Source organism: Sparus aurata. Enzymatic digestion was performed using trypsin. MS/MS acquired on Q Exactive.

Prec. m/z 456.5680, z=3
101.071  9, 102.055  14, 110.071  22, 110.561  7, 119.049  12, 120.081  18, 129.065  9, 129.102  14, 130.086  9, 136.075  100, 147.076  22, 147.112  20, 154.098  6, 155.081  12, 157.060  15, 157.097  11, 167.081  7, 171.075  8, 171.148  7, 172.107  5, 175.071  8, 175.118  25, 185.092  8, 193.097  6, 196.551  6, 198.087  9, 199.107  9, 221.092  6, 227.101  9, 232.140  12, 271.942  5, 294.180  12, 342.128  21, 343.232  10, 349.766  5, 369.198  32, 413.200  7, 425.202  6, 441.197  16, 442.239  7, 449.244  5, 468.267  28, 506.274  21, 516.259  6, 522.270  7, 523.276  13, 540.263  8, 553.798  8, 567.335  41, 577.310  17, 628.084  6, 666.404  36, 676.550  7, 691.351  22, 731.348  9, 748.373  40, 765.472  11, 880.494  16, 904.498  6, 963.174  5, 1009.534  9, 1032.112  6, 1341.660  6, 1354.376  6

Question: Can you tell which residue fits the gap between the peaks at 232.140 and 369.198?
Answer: With a residue mass of 137.059, histidine (H) matches the gap of 137.058.

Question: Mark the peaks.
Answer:
- y1, 175.118
- y2, 232.140
- y3, 369.198
- y4, 468.267
- y5, 567.335
- y6, 666.404
- y7, 765.472
- y8, 880.494
- y9, 1009.534
- y10(2+), 553.798
- b2, 175.071
- b2-H2O, 157.060
- a2, 147.076
- PED internal, 342.128
- PEDV internal, 441.197
- PEDVV internal, 540.263
- imm. E, 102.055
- imm. H, 110.071

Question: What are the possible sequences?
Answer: SSSPEDVVVVHGR (confidence 0.99)